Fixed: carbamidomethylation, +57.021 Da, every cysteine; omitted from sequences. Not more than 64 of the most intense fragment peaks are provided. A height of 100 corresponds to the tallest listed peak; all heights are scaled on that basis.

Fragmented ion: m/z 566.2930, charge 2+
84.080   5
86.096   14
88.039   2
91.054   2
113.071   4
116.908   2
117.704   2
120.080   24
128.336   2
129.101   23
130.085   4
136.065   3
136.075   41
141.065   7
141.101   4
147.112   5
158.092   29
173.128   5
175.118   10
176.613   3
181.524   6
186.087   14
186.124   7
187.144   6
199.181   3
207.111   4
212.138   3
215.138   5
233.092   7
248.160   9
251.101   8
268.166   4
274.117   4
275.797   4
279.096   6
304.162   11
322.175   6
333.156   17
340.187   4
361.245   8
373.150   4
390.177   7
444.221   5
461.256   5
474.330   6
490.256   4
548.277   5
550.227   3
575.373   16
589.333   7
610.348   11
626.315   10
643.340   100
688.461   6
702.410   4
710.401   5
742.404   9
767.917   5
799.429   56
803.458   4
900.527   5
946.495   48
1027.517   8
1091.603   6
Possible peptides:
  NAFGVPLEER (prob. 99%)
Formula: C50H78N14O16
Calculated monoisotopic mass: 1130.5720 Da
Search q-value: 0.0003
Organism: Pisum sativum
Fragment ions: 175.118 [y1] | 304.162 [y2] | 643.340 [y5] | 322.175 [y5^2] | 742.404 [y6] | 799.429 [y7] | 946.495 [y8] | 186.087 [b2] | 333.156 [b3] | 390.177 [b4] | 626.315 [y5-NH3] | 373.150 [b4-NH3] | 158.092 [a2] | 340.187 [internal PLE] | 86.096 [L/I immonium] | 120.080 [F immonium]
Likely interfering peptide: YDSIKGDGSSITLLTK (3+), giving 147.112 [y1] | 248.160 [y2] | 279.096 [b2] | 361.245 [y3] | 474.330 [y4] | 575.373 [y5] | 688.461 [y6]

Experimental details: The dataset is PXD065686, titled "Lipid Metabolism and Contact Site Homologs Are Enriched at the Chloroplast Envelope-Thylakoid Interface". Species: Lathyrus oleraceus. The sample: material: chloroplast membrane fraction; extract: sucrose gradient membrane fraction, in-gel tryptic digest. The protease here was trypsin. Spectrometer: Orbitrap Eclipse.